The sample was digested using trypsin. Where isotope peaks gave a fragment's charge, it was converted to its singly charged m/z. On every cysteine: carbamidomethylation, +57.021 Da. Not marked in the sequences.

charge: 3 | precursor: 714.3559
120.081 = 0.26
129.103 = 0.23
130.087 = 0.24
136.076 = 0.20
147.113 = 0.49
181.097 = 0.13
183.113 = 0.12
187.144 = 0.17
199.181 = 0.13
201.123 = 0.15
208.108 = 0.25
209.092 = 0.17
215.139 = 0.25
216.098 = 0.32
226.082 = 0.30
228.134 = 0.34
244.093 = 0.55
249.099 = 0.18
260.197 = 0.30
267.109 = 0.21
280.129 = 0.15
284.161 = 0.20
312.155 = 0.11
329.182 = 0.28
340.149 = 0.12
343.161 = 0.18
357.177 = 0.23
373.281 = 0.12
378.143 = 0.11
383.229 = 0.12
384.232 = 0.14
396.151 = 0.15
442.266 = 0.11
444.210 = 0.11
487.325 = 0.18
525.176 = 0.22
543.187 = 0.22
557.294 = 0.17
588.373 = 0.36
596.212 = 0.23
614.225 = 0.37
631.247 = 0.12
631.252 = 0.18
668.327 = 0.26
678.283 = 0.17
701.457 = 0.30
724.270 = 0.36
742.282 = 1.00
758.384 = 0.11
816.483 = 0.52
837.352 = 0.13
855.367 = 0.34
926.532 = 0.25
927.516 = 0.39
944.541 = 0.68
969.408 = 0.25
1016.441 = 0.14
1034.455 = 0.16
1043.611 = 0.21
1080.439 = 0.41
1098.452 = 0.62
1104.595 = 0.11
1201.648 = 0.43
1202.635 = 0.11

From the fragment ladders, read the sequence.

The 3+ precursor at m/z 714.3559 corresponds to a neutral mass of 2140.046 Da.

y ladder from the C-terminus, baseline water + proton = 19.018:
y1 147.113: +128.095 = K
y2 260.197: +113.084 = L/I
y3 373.281: +113.084 = L/I
y4 487.325: +114.044 = N
y5 588.373: +101.048 = T
y6 701.457: +113.084 = L/I
y7 816.483: +115.026 = D
y8 944.541: +128.058 = Q
y9 1043.611: +99.070 = V
Last y -> MH+ (whole peptide): 1097.44 = residues left unassigned

b fragments, read from the N-terminus, starting with one proton (1.007):
b2 267.109: +266.102 = possibly E + H (order not shown)
b3 396.151: +129.042 = E
b4 543.187: +147.036 = M(+15.99)
b5 614.225: +71.038 = A
b6 742.282: +128.057 = Q
b7 855.367: +113.085 = L/I
b8 969.408: +114.041 = N
b9 1098.452: +129.044 = E

Putting the steps together: [gap 266.102]EM[Oxidation]AQLNEVQDLTNLLK. This is not a full sequence. Each L may be isoleucine.

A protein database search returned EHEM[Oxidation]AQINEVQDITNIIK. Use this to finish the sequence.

266.102 = EH (calculated 266.102)
The peptide's calculated mass is 2140.047 Da.

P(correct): 0.99
Peak assignments: 129.10 = y1-18, 130.09 = y1-17, 147.11 = y1, 187.14 = y3^2, 215.14 = internal IT, 216.10 = internal TN, 226.08 = internal NE-18, 228.13 = internal IN, 244.09 = internal NE, 249.10 = b2-18, 260.20 = y2, 267.11 = b2, 329.18 = internal ITN, 343.16 = internal NEV, 357.18 = internal INE, 373.28 = y3, 378.14 = b3-18, 396.15 = b3, 442.27 = internal ITNI, 444.21 = internal DITN, 487.33 = y4, 525.18 = b4-18, 543.19 = b4, 588.37 = y5, 596.21 = b5-18, 614.23 = b5, 678.28 = b6-64, 701.46 = y6, 724.27 = b6-18, 742.28 = b6, 816.48 = y7, 837.35 = b7-18, 855.37 = b7, 926.53 = y8-18, 927.52 = y8-17, 944.54 = y8, 969.41 = b8, 1034.46 = b9-64, 1043.61 = y9, 1080.44 = b9-18, 1098.45 = b9